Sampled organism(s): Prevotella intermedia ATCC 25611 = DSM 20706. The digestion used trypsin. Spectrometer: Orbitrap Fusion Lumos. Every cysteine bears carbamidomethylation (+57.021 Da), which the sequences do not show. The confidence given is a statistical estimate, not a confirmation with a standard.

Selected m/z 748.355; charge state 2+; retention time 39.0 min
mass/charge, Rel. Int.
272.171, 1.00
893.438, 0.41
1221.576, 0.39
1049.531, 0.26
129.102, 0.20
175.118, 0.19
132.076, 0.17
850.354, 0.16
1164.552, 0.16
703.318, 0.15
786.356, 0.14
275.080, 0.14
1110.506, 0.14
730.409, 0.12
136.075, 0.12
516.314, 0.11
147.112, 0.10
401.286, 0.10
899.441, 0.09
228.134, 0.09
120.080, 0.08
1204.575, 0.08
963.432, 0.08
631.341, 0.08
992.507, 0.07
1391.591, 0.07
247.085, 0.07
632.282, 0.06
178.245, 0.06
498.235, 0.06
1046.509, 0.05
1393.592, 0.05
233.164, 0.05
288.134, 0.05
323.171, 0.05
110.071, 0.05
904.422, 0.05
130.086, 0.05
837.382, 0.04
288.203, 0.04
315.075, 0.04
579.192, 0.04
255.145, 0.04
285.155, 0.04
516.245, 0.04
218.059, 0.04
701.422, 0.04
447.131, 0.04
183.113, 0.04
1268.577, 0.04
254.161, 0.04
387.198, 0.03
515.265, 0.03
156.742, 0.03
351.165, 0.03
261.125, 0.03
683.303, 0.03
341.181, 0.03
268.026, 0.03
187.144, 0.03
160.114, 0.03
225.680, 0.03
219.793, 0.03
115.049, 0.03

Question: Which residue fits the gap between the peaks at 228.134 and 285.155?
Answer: Subtraction gives 57.021, which matches the residue mass of glycine (G) (57.021).

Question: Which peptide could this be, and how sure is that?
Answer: LNGTFIM(ox)AMNDPR (secure)

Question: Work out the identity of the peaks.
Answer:
120.080	F immonium
175.118	y1
228.134	b2
254.161	y2-H2O
255.145	y2-NH3
272.171	y2
285.155	b3
387.198	y3
515.265	b5-H2O
516.245	b5-NH3
632.282	y5
683.303	y12-NH3++
703.318	y6
786.356	y7-CH4SO
850.354	y7
899.441	y8-CH4SO
963.432	y8
1046.509	y9-CH4SO
1110.506	y9
1204.575	y11-CH4SO
1268.577	y11

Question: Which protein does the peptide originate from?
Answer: Aminopeptidase (CTM59_12260, A0A0H5B800), residues 280 to 292; number of other genes with the same peptide: 6.

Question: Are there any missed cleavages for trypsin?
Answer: Count: 0.